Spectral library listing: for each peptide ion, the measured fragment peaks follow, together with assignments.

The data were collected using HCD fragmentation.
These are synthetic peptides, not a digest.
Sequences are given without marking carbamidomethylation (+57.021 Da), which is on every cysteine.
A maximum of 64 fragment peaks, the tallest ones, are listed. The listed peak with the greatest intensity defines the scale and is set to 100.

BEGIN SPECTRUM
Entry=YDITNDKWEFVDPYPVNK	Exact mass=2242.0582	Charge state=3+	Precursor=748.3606
120.081: 9.3 <immonium F>
130.065: 2.7
136.076: 15.2 <immonium Y>
147.113: 3.1 <y1>
215.102: 3.2 <internal VD>
219.149: 3.0 <internal FV-CO>
247.144: 3.4 <internal FV>
251.103: 5.9 <a2>
261.155: 4.9 <y2>
279.098: 24.6 <b2>
359.200: 41.1 <y6++>
362.171: 7.9 <internal FVD>
364.187: 3.0 <a3>
392.182: 10.8 <b3>
416.714: 22.6 <y7++>
457.278: 24.5 <y4>
475.220: 3.0 <b4-H2O>
493.229: 6.6 <b4>
539.782: 7.4 <y9++>
569.265: 4.2
583.262: 13.4 <b9++>
620.341: 6.3 <y5>
624.800: 4.6
631.330: 2.9
642.799: 8.9
647.791: 5.0 <b10-H2O++>
648.284: 5.3 <b10-NH3++>
656.000: 3.1
656.796: 30.4 <b10++>
692.335: 9.2
697.332: 4.0
697.822: 4.8 <b11-NH3++>
706.330: 20.6 <b11++>
717.393: 100.0 <y6>
722.301: 4.3 <b6>
730.380: 2.8
739.405: 5.5
739.897: 5.1
742.361: 8.6 <precursor-H2O+++>
754.845: 3.7 <b12-H2O++>
755.338: 4.7 <b12-NH3++>
761.392: 3.1 <y12++>
763.844: 52.9 <b12++>
818.901: 4.4 <y13++>
832.421: 74.3 <y7>
850.398: 3.3 <b7>
875.924: 11.6 <y14++>
893.903: 3.0 <b14++>
921.416: 3.3
926.451: 39.5 <y15++>
931.490: 22.5 <y8>
982.992: 27.2 <y16++>
1034.477: 4.2
1036.467: 5.7 <b8>
1037.454: 3.4
1040.502: 11.2 <y17++>
1078.556: 9.2 <y9>
1135.516: 4.9
1149.509: 3.5
1165.517: 17.1 <b9>
1248.590: 4.4
1312.588: 17.2 <b10>
1411.649: 7.6 <b11>
1526.689: 8.6 <b12>
END SPECTRUM
Posterior probability: 0.99

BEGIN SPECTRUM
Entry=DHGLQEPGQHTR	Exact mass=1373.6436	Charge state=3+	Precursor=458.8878
101.071: 2.2 <immonium Q>
102.055: 2.9 <immonium E>
110.071: 3.4 <immonium H>
143.118: 2.1
166.061: 1.7
172.108: 3.1
175.119: 3.3 <y1>
207.116: 4.0 <y3++>
225.098: 8.5 <a2>
235.082: 2.0 <b2-H2O>
236.066: 6.0
241.081: 3.5
253.093: 47.4 <b2>
258.109: 4.5 <internal QE>
262.136: 2.9
262.633: 2.8 <y4-NH3++>
276.132: 5.7 <b5++>
276.166: 7.9 <y2>
283.140: 4.0 <internal PGQ>
299.171: 5.0 <internal GLQ>
299.656: 1.7 <y5++>
310.114: 8.4 <b3>
318.143: 2.1
332.140: 1.9 <b6-NH3++>
339.177: 3.1 <y6-H2O++>
339.669: 4.8 <y6-NH3++>
340.653: 2.6 <b6++>
348.182: 100.0 <y6++>
395.203: 3.5 <a4>
401.698: 3.4
403.699: 6.5 <y7-H2O++>
413.225: 17.6 <y3>
414.543: 3.0
420.546: 19.0 <y11+++>
423.199: 11.4 <b4>
423.871: 3.0
428.212: 4.0 <internal GLQE>
440.226: 4.8
441.205: 4.7
446.881: 3.8
447.209: 32.7
452.884: 58.2 <precursor-H2O+++>
453.218: 66.0 <precursor-H2O+++ M+1>
467.726: 3.2 <y8-H2O++>
468.221: 7.7 <y8-NH3++>
476.731: 4.2 <y8++>
533.282: 3.6
533.777: 2.5
541.284: 7.6 <y4>
550.246: 3.0 <b10++>
551.257: 22.9 <b5>
552.781: 4.5 <y10-H2O++>
561.785: 37.4 <y10++>
565.273: 2.8
598.305: 15.6 <y5>
645.264: 2.5
652.304: 2.7 <a6>
662.288: 4.9 <b6-H2O>
678.332: 2.9 <y6-NH3>
680.299: 41.5 <b6>
695.358: 48.9 <y6>
824.397: 5.9 <y7>
834.375: 2.1 <b8>
962.433: 1.5 <b9>
END SPECTRUM
Posterior probability: 0.99

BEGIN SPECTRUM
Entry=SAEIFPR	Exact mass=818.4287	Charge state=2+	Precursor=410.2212
120.081: 8.6 <immonium F>
131.082: 50.2 <a2>
159.076: 67.2 <b2>
173.092: 1.4 <internal AE-CO>
175.119: 5.1 <y1>
197.128: 3.6
201.087: 5.2 <internal AE>
210.124: 5.9
215.139: 3.0 <internal EI-CO>
225.123: 2.0 <internal EI-H2O>
243.134: 2.5 <internal EI>
255.144: 1.5 <y2-NH3>
260.124: 2.0 <a3>
270.108: 2.0 <b3-H2O>
272.172: 33.8 <y2>
288.119: 41.4 <b3>
314.171: 1.1 <internal AEI>
322.181: 10.2 <y5-H2O++>
331.187: 7.4 <y5++>
344.196: 1.3
357.699: 1.1 <y6-H2O++>
366.705: 4.9 <y6++>
371.696: 1.5
372.192: 6.6
373.207: 4.9
401.208: 11.3
401.717: 2.8
402.205: 1.6
419.240: 65.1 <y3>
532.324: 70.7 <y4>
548.276: 1.0 <b5>
643.356: 8.9 <y5-H2O>
661.366: 100.0 <y5>
732.404: 3.8 <y6>
END SPECTRUM
Posterior probability: 0.99